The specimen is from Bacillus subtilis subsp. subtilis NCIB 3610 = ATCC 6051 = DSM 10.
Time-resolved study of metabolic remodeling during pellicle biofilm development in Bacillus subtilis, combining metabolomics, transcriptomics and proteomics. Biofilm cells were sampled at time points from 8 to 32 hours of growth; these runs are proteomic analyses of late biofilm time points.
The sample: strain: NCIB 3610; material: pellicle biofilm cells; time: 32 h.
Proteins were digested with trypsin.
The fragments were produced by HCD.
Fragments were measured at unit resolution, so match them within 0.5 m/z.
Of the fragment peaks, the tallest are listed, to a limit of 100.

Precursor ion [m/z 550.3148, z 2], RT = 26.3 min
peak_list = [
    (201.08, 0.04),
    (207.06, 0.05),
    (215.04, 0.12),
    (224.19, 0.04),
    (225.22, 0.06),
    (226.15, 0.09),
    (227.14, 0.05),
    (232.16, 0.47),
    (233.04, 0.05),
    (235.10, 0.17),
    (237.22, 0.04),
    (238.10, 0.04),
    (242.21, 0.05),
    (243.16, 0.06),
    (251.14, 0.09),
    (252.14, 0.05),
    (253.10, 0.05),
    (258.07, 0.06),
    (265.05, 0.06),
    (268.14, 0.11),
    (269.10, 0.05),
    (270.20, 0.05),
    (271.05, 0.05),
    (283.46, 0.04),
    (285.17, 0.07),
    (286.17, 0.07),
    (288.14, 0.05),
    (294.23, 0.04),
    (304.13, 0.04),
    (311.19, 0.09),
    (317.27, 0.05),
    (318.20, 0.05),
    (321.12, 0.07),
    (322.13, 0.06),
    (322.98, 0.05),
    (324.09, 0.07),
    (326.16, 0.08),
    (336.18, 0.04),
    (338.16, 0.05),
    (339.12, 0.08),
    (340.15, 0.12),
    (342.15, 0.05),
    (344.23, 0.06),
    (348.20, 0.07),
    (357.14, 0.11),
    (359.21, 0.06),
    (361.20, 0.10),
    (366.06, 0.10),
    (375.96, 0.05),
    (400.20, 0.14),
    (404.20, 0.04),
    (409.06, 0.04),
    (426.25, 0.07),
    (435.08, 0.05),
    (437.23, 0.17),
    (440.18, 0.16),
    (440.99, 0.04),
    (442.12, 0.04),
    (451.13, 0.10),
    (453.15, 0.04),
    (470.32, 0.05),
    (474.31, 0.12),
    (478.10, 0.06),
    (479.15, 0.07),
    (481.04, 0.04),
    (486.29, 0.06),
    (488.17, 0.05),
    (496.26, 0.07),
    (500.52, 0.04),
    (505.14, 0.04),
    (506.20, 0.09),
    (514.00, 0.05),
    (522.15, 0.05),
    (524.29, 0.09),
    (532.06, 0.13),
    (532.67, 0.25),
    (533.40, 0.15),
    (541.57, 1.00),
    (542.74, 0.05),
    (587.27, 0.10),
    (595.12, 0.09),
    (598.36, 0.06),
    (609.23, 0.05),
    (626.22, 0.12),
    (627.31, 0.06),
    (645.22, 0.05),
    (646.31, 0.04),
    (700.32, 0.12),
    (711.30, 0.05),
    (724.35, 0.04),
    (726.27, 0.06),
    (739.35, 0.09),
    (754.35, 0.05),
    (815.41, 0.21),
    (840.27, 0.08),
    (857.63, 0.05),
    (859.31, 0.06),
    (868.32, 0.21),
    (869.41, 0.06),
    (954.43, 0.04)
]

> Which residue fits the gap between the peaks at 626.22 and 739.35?
The step is 113.13; leucine or isoleucine (L/I) has residue mass 113.08 and matches it.

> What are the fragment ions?
mz,ion
232.16,y_2 +GR
361.20,y_3 +E
474.31,y_4 +I
587.27,y_5 +L
700.32,y_6 +L
815.41,y_7 +D
285.17,b_2 +QR
400.20,b_3 +D
626.22,b_5 +LL
739.35,b_6 +I
868.32,b_7 +E
215.04,y_2-NH3
268.14,b_2-NH3
496.26,b_4-NH3
541.57,precursor-H2O++
627.31,b_5 isotope
869.41,b_7 isotope

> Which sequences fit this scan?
{"QRDLLIEGR": "near certain"}

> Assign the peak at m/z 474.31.
m/z 474.31 is y_4: the last 4 residues (IEGR), charge 1+.

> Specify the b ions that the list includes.
b2, b3, b5, b6 and b7.

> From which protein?
Glutamate synthase [NADPH] small chain (gltB, O34399), residues 250 to 258.